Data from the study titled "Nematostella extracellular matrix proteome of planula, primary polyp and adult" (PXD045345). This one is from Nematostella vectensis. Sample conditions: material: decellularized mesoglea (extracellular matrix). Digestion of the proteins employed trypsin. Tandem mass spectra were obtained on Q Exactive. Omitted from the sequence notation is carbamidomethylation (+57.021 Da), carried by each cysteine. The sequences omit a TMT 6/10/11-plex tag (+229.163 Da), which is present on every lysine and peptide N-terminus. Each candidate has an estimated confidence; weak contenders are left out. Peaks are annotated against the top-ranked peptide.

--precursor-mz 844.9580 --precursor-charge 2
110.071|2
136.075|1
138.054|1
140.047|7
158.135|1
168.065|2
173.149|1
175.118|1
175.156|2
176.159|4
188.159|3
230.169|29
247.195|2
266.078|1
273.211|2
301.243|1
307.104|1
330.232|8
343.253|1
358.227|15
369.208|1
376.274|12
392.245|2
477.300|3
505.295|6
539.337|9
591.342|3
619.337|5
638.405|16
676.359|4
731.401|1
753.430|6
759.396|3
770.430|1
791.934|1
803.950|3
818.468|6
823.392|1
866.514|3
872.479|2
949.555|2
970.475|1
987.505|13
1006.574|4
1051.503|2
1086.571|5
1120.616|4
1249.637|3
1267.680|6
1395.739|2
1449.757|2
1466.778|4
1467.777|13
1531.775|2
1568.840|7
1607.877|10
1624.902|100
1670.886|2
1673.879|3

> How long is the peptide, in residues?
Residue count: 10.

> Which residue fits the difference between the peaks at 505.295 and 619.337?
Here the gap is 114.042, a match for asparagine (N) with its residue mass of 114.043.

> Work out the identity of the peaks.
376.274 y1, 539.337 y2, 638.405 y3, 753.430 y4, 866.514 y5, 358.227 b1, 505.295 b2, 619.337 b3, 676.359 b4, 823.392 b5, 1051.503 b7, 949.555 y6-CH4SO, 1006.574 y7-CH4SO, 1120.616 y8-CH4SO, 1267.680 y9-CH4SO, 759.396 b5-CH4SO, 872.479 b6-CH4SO, 987.505 b7-CH4SO, 1086.571 b8-CH4SO, 1249.637 b9-CH4SO, 330.232 a1, 477.300 a2, 591.342 a3, 136.075 Y immonium, 230.169 whole tag

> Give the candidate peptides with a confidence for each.
QFNGM(ox)IDVYK [99%]

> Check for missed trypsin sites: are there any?
There are none.

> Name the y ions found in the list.
y1, y2, y3, y4 and y5.

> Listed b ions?
b1, b2, b3, b4, b5 and b7.

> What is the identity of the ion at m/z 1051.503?
The signal at m/z 1051.503 corresponds to b7, namely the first 7 residues (QFNGMID), charge 1+.